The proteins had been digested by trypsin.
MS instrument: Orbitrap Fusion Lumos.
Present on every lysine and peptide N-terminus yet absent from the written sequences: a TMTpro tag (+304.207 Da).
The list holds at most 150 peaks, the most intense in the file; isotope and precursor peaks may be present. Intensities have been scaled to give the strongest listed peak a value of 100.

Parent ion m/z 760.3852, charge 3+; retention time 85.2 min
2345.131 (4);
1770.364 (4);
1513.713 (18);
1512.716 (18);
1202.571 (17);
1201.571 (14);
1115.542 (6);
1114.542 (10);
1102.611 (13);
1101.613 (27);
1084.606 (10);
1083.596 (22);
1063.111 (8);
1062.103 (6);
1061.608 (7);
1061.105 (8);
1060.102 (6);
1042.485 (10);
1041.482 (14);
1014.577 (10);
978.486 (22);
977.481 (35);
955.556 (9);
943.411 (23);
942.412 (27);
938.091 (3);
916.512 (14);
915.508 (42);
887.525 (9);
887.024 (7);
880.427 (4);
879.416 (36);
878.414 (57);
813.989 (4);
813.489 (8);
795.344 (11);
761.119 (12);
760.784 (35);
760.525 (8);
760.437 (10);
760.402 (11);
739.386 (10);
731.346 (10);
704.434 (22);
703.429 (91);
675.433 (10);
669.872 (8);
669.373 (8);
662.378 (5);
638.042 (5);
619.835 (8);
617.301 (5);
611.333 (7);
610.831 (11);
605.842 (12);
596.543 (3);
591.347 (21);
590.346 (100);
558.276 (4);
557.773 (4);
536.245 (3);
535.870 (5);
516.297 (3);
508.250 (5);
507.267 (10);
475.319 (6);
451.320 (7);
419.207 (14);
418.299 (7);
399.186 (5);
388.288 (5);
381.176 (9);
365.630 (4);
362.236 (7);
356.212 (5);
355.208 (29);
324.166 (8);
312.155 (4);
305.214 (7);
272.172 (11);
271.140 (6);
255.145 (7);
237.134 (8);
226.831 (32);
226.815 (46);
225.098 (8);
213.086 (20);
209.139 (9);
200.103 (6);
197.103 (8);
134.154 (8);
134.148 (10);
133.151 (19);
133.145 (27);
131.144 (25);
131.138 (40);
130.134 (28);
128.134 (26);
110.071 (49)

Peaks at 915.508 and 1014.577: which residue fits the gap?
Between the peaks lies a gap of 99.069, matching valine (V), for which the residue mass is 99.068.

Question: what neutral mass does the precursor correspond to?
Taking the proton mass 1.00728 off the m/z and then multiplying by 3 gives 2278.134 Da.

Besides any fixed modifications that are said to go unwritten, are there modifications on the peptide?
Yes, list oxidation on M15.

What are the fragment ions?
ion	m/z
imm H	110.071
reporter ion	128.134
reporter ion	130.134
reporter ion	131.138
reporter ion	131.144
reporter ion	133.145
reporter ion	133.151
reporter ion	134.148
reporter ion	134.154
SH-CO internal	197.103
HV-CO internal	209.139
PD internal	213.086
SH internal	225.098
HV internal	237.134
y2-NH3	255.145
y2	272.172
cleaved tag	305.214
PDV internal	312.155
VSH internal	324.166
y3-CH4SO	355.208
y3-CH4SO iso1	356.212
b1	362.236
PDVS internal	399.186
y3	419.207
b2	475.319
PDVSH internal	536.245
b3	590.346
b3 iso1	591.347
b9-H2O++	610.831
b9-H2O++ iso1	611.333
y5-CH4SO	617.301
b9++	619.835
b10++	669.373
b10++ iso1	669.872
a4	675.433
b4	703.429
b4 iso1	704.434
y6-CH4SO	731.346
y6	795.344
y7-CH4SO	878.414
y7-CH4SO iso1	879.416
y7-CH4SO iso2	880.427
b6	915.508
b6 iso1	916.512
y7	942.412
y7 iso1	943.411
y8-CH4SO	977.481
y8-CH4SO iso1	978.486
b7	1014.577
y8	1041.482
y8 iso1	1042.485
b8-H2O	1083.596
b8-H2O iso1	1084.606
b8	1101.613
b8 iso1	1102.611
y9-CH4SO	1114.542
y9-CH4SO iso1	1115.542
y10-CH4SO	1201.571
y10-CH4SO iso1	1202.571
y13-CH4SO	1512.716
y13-CH4SO iso1	1513.713

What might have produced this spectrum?
GIDIPDVSHVFNFDM(+15.99)PR
Estimated probability: 0.99

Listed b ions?
b1, b2, b3, b4, b6, b7, b8, b9 and b10.

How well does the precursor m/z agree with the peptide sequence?
The theoretical m/z is 760.3865, which gives an error of -1.7 ppm.